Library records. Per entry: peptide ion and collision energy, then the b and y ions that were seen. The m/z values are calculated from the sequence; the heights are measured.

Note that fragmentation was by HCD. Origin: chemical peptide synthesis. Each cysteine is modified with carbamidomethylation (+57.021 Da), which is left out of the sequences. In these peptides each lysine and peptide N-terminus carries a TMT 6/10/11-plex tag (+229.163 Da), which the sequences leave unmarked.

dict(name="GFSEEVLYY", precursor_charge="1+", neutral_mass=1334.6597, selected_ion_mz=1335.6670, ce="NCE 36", data={287.192: (12.0, "b1"), 434.260: (14.0, "b2"), 521.292: (14.0, "b3"), 650.335: (42.0, "b4"), 779.377: (100.0, "b5"), 878.446: (30.0, "b6"), 991.530: (8.0, "b7")})

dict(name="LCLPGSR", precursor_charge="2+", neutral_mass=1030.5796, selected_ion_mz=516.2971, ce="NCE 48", data={175.119: (57.0, "y1"), 262.151: (6.0, "y2"), 319.172: (5.0, "y3"), 343.254: (58.0, "b1"), 416.225: (44.0, "y4"), 503.285: (100.0, "b2"), 529.309: (9.0, "y5"), 616.369: (21.0, "b3"), 689.340: (10.0, "y6"), 713.422: (1.0, "b4"), 770.443: (3.0, "b5")})

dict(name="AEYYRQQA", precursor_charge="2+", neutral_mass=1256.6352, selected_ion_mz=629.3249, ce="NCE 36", data={301.207: (25.0, "b1"), 430.250: (48.0, "b2"), 456.742: (42.0, "b5^2"), 502.273: (9.0, "y4"), 520.772: (13.0, "b6^2"), 584.801: (19.0, "b7^2"), 593.313: (100.0, "b3"), 665.337: (10.0, "y5"), 756.377: (67.0, "b4"), 828.400: (46.0, "y6"), 912.478: (13.0, "b5"), 957.442: (35.0, "y7")})

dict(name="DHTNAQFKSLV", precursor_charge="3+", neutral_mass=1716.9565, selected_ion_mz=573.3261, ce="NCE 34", data={118.086: (3.0, "y1"), 231.170: (8.0, "y2"), 241.632: (20.0, "b2^2"), 292.156: (28.0, "b3^2"), 345.197: (28.0, "b1"), 349.177: (100.0, "b4^2"), 384.696: (98.0, "b5^2"), 448.725: (43.0, "b6^2"), 482.256: (48.0, "b2"), 522.259: (5.0, "b7^2"), 583.304: (11.0, "b3"), 675.460: (22.0, "y4"), 687.391: (4.0, "y10^2"), 697.347: (12.0, "b4"), 700.888: (3.0, "b8^2"), 744.404: (2.0, "b9^2"), 768.384: (15.0, "b5"), 822.529: (28.0, "y5"), 896.442: (4.0, "b6"), 950.587: (8.0, "y6"), 1021.624: (4.0, "y7")})

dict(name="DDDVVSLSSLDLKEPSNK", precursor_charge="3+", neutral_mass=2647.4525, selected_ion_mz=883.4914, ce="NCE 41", data={345.197: (16.0, "b1"), 376.276: (19.0, "y1"), 460.224: (23.0, "b2"), 490.319: (9.0, "y2"), 575.251: (100.0, "b3"), 577.351: (6.0, "y3"), 580.856: (5.0, "y6^2"), 637.398: (16.0, "y7^2"), 674.319: (22.0, "b4"), 694.911: (3.0, "y8^2"), 773.388: (24.0, "b5"), 803.446: (9.0, "y5"), 860.420: (13.0, "b6"), 923.514: (4.0, "b13^2"), 973.504: (6.0, "b7"), 988.077: (2.0, "y14^2"), 1060.536: (4.0, "b8"), 1160.704: (2.0, "y6"), 1273.788: (3.0, "y7"), 1375.679: (6.0, "b11")})

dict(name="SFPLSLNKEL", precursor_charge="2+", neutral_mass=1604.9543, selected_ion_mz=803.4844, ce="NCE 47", data={317.202: (100.0, "b1"), 464.271: (48.0, "b2"), 561.323: (6.0, "b3"), 618.402: (7.0, "y3"), 673.416: (1.0, "b8^2"), 674.407: (10.0, "b4"), 732.445: (10.0, "y4"), 761.440: (10.0, "b5"), 845.529: (4.0, "y5"), 874.524: (2.0, "b6"), 932.561: (5.0, "y6"), 988.567: (2.0, "b7"), 1142.698: (3.0, "y8")})

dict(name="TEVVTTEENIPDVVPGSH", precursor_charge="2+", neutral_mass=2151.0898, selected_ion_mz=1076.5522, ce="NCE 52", data={156.077: (86.0, "y1"), 243.109: (16.0, "y2"), 300.130: (13.0, "y3"), 331.218: (24.0, "b1"), 397.183: (9.0, "y4"), 460.260: (100.0, "b2"), 559.329: (58.0, "b3"), 658.397: (24.0, "b4"), 759.445: (9.0, "b5"), 860.493: (2.0, "b6"), 989.535: (3.0, "b7")})

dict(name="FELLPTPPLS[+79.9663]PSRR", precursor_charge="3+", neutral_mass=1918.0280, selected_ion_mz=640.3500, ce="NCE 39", data={175.119: (26.0, "y1"), 258.156: (27.0, "y4^2"), 331.220: (1.0, "y2"), 377.239: (10.0, "b1"), 418.252: (1.0, "y3"), 495.250: (23.0, "y8^2"), 506.281: (48.0, "b2"), 515.305: (8.0, "y4"), 619.365: (100.0, "b3"), 682.303: (1.0, "y5"), 732.449: (95.0, "b4"), 829.502: (4.0, "b5"), 930.550: (17.0, "b6"), 989.493: (5.0, "y8")})

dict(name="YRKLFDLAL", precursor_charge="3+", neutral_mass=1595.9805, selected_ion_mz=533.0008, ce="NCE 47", data={132.102: (72.6, "y1"), 203.139: (23.5, "y2"), 275.171: (11.8, "b2^2"), 393.234: (17.7, "b1"), 453.800: (3.9, "b3^2"), 510.342: (7.8, "b4^2"), 549.335: (17.7, "b2"), 583.876: (17.7, "b5^2"), 641.390: (100.0, "b6^2"), 697.932: (2.0, "b7^2"), 733.450: (11.8, "b8^2"), 1281.772: (3.9, "b6")})